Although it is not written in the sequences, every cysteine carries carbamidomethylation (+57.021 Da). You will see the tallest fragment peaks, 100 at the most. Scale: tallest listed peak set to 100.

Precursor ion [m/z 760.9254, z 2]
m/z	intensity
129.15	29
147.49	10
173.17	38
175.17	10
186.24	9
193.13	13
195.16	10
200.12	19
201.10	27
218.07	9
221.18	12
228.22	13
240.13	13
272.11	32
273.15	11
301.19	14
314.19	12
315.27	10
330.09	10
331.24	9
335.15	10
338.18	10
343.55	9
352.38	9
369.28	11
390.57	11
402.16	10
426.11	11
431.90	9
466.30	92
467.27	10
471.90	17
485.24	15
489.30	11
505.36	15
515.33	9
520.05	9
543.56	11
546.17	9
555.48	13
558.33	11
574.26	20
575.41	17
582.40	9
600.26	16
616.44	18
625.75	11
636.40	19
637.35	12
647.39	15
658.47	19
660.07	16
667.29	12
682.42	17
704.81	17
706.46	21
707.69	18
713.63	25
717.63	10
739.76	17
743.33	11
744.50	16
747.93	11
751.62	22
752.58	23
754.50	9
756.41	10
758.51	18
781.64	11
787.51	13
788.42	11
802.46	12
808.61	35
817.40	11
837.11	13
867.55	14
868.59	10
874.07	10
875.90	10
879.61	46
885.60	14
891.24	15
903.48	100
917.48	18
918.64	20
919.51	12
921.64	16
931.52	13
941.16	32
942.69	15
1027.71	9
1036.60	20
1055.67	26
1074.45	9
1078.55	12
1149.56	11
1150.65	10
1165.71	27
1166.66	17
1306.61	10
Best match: LGGKEDLTAGLPPPR
Est. probability: 99%
Modifications: none
Error: +0.3 ppm
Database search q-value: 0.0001
Protein match: DUF3035 domain-containing protein (KEC54_13090, A0AAX3WLR7)
Protein's organism: Methylorubrum extorquens
Fragment annotation: 175.17 y1; 200.12 a3; 228.22 b3; 272.11 y2; 338.18 b4-H2O; 369.28 y3; 466.30 y4; 485.24 b5; 582.40 b6-H2O; 600.26 b6; 636.40 y6; 713.63 b7; 808.61 y8; 867.55 b9-H2O; 868.59 b9-H2O iso1; 885.60 b9; 921.64 y9; 942.69 b10; 1036.60 y10; 1055.67 b11; 1165.71 y11; 1166.66 y11 iso1

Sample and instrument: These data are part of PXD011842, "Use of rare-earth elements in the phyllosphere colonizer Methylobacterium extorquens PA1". The sample material stems from Methylorubrum extorquens PA1. The sample: strain: PA1; material: bacterial cells. Proteins were digested with trypsin. Acquisition: HCD on Orbitrap Fusion. MS2 resolution: low (0.5 m/z tolerance).